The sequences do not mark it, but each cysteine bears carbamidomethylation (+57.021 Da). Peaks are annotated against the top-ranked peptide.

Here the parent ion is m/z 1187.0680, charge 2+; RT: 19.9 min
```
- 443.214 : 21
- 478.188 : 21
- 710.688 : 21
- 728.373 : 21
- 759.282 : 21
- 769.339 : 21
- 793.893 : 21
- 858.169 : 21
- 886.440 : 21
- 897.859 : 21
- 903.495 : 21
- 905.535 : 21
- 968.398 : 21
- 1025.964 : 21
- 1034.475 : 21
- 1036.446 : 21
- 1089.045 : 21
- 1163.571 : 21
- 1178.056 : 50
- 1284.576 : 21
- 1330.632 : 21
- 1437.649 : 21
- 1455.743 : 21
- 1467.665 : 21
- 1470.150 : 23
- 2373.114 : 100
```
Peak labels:
- 728.373: y6
- 886.440: y8 +SA
- 769.339: b6
- 1034.475: b8 +HQ
- 793.893: y14-H2O(2+)
- 1178.056: prec-H2O(2+)
- 2373.114: prec
- 443.214: int(AEEL)
Rank 1: YAEELYHQQPVESAPGVWNR (0.60)

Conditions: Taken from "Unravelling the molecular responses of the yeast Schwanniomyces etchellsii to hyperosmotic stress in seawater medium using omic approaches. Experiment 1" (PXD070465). The sample: organism: Schwanniomyces etchellsii; strain: CECT 11406; material: yeast cells. Digested with trypsin. Instrument: TripleTOF 6600+.